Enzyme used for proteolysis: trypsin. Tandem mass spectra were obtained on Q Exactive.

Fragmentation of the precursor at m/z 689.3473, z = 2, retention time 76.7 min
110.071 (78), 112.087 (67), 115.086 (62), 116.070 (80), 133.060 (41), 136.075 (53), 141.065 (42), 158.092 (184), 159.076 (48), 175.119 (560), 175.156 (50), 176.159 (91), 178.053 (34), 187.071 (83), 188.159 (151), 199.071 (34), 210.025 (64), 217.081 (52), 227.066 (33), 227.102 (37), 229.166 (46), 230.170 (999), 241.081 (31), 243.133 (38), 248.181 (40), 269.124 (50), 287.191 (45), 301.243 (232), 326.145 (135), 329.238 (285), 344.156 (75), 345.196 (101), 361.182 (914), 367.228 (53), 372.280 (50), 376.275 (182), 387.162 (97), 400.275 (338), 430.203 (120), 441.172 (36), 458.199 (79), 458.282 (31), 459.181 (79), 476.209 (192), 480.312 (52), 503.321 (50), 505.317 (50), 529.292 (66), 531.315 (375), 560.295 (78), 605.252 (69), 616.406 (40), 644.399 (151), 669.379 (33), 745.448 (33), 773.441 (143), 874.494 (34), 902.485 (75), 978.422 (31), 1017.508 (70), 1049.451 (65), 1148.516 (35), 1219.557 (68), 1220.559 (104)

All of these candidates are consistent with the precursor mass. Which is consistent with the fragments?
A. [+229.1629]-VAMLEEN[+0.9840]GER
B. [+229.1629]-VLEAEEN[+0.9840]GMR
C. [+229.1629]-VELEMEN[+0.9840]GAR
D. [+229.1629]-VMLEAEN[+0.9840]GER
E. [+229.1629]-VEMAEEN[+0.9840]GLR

Choose A, [+229.1629]-VAMLEEN[+0.9840]GER.

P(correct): 99%
Fragment assignments:
112.09	imm R-NH3
158.09	y_1-NH3
159.08	internal GE-CO
175.12	y_1
187.07	internal GE
230.17	intact tag
243.13	internal LE
301.24	a_1
329.24	b_1
344.16	y_3-NH3
361.18	y_3
372.28	a_2
400.28	b_2
458.20	y_4-H2O
459.18	y_4-NH3
476.21	y_4
503.32	a_3
531.32	b_3
605.25	y_5
616.41	a_4
644.40	b_4
745.45	a_5
773.44	b_5
874.49	a_6
902.49	b_6
978.42	y_8
1017.51	b_7
1049.45	y_9